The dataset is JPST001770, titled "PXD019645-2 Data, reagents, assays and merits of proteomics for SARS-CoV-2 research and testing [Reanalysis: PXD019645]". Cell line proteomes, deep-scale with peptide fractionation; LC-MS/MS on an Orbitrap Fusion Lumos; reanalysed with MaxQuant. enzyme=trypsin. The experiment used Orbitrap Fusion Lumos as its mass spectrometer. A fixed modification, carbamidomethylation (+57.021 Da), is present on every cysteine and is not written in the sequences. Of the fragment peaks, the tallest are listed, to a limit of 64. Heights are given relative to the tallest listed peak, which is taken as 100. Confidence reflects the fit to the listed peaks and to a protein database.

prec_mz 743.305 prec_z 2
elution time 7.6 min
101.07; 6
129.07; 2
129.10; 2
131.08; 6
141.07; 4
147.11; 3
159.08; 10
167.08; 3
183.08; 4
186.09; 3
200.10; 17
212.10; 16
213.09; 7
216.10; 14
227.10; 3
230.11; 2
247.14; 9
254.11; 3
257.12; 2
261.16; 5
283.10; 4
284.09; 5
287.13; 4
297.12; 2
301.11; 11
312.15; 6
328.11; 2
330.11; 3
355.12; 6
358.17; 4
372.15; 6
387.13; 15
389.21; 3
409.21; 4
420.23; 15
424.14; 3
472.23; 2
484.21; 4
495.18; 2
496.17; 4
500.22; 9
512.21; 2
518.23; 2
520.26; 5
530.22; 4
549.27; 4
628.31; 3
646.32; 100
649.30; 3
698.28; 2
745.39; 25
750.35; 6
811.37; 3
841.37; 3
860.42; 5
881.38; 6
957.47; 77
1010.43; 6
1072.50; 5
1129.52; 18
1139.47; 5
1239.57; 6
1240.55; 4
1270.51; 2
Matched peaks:
y_1 +K	147.11
y_3 +GG	261.16
y_4 +Q	389.21
y_5 +M	520.26
y_6 +E	649.30
y_7 +T	750.35
y_8 +M	881.38
y_9 +E	1010.43
y_10 +E	1139.47
y_11 +M	1270.51
b_2 +TN	216.10
y_1-H2O	129.10
b_3-NH3	330.11
immonium Q	101.07
Candidates, best first:
1. TNMEEMTEMQGGK | probable
Modifications: none
Share of listed intensity explained: 13%
Backbone bonds with an ion: 10 of 12
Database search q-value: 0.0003